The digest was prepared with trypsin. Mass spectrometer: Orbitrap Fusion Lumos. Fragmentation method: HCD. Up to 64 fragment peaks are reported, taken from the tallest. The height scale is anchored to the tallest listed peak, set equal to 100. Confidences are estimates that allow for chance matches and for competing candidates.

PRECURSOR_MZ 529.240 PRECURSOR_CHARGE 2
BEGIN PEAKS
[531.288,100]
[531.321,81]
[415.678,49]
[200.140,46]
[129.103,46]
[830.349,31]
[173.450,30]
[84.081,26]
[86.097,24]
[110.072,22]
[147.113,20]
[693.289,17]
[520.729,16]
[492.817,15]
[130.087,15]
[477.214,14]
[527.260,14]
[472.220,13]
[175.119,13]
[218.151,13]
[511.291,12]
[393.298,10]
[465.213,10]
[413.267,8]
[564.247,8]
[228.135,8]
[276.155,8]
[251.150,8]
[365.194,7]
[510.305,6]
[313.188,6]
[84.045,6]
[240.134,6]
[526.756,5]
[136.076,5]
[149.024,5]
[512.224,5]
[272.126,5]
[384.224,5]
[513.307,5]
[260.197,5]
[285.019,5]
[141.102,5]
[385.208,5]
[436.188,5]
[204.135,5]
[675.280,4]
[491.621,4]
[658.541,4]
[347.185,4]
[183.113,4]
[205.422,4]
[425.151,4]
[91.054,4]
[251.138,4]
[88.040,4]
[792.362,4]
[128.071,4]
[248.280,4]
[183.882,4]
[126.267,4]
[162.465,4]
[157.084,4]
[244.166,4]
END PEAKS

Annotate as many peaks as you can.
y1 (147.113), y2 (276.155), y3 (436.188), y4 (564.247), y5 (693.289), y6 (830.349), y6++ (415.678), y7++ (472.220), b2 (228.135), b3 (365.194), y1-H2O (129.103), y1-NH3 (130.087), y5-H2O (675.280), b3-H2O (347.185), b4-NH3 (477.214), a2 (200.140), precursor-NH3++ (520.729), E-H2O immonium (84.045), K-NH3 immonium (84.081), L/I immonium (86.097), H immonium (110.072)

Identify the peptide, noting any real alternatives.
NIHEQC[Carbamidomethyl]EK
Probability: 0.99

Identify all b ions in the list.
b2 and b3.